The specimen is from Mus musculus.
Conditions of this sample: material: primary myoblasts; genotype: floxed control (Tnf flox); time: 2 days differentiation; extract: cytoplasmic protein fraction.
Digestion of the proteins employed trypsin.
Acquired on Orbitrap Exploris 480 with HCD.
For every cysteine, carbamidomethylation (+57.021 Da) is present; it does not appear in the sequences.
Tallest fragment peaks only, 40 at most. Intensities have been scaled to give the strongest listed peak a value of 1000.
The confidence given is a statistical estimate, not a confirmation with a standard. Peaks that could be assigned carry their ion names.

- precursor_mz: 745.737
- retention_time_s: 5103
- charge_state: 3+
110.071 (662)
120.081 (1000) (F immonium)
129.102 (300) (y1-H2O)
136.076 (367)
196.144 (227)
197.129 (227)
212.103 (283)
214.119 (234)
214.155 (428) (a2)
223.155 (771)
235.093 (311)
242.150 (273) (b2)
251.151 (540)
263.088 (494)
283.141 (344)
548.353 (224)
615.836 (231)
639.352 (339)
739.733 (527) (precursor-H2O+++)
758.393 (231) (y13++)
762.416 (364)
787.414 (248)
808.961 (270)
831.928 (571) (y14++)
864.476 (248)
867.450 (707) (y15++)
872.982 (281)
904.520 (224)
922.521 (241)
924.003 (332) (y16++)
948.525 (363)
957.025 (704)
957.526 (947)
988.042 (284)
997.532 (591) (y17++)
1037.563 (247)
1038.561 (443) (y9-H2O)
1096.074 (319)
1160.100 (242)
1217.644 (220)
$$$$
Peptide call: QLFLAFNTLMDRPLEEAVK - probable, 90%
Modifications: none | Matched intensity: 34% | Cleavages seen: 5 of 18 | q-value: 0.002 | Protein match: Dedicator of cytokinesis protein 5 (Dock5, B2RY04) | Location: 793-811 | Protein's organism: Mus musculus | Order not shown by the fragments: Q1-L2, N7-K19
Likely also present: HILAILQDYPSLRPPIDHLCELLPR (4+, m/z 745.66): 251.15 (b2), 548.35 (b5), 787.41 (y6), 904.52 (b8), 1037.56 (y8)